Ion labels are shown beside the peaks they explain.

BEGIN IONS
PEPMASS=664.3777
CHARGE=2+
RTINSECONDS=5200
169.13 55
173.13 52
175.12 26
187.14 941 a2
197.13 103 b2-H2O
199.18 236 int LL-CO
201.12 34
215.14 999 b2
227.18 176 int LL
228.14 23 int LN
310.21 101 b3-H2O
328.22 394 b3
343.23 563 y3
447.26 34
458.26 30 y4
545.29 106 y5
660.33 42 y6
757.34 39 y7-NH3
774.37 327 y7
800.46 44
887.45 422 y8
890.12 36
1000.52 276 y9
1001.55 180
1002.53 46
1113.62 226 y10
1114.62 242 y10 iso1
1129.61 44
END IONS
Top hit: TLLLLNDSDPVK (secure, 99%)
Mods: none; Formula: C59H102N14O20; Calculated mass: 1326.7395 Da; Error: +1.0 ppm; Matched intensity: 90%; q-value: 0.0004; Source protein: Ion transport domain-containing protein (THAPSDRAFT_23036, B8C5D9); Location: 480-491; Observed mass: 1326.741 Da; Order not shown by the fragments: T1-L2, P10-K12

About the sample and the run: Conditions of this sample: organism: Thalassiosira pseudonana; strain: CCMP1335; material: whole cells; treatment: cobalt added (no zinc); time: log phase; medium: EDTA-buffered trace metal seawater medium. The protein sample was treated with trypsin for digestion. Instrument for these spectra: Q Exactive.